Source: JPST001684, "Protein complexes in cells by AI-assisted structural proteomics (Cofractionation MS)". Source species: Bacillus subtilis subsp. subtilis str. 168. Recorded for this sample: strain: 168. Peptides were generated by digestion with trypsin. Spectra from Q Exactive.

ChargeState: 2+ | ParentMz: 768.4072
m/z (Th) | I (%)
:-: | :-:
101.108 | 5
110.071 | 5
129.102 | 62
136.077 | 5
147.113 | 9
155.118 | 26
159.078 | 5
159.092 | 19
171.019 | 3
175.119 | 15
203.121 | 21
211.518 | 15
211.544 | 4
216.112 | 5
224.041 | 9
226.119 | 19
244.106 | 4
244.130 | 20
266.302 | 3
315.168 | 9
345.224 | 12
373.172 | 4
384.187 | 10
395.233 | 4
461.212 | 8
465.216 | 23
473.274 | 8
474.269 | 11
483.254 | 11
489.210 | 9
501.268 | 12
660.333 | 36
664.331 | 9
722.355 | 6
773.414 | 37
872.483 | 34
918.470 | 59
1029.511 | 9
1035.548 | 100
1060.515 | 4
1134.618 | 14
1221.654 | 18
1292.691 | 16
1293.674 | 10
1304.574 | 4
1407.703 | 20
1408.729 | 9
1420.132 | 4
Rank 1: KDASVYVIGEEGIR
How sure: confident
Alternatives: none
Elemental formula: C67H110N18O23
Calculated monoisotopic mass: 1534.7991 Da
Precursor error: +0.5 ppm
Matched intensity: 56%
Protein's organism: Bacillus subtilis
Assigned peaks: a1 = 101.11; immonium Y = 136.08; internal AS = 159.08; y1 = 175.12; b2-H2O = 226.12; b2 = 244.13; b3 = 315.17; y3 = 345.22; internal DASV = 373.17; b4-H2O = 384.19; a5 = 473.27; y4 = 474.27; b5-H2O = 483.25; b5 = 501.27; y6 = 660.33; b6 = 664.33; y7 = 773.41; y8 = 872.48; y9 = 1035.55; y10 = 1134.62; y11 = 1221.65; y12 = 1292.69; y13 = 1407.70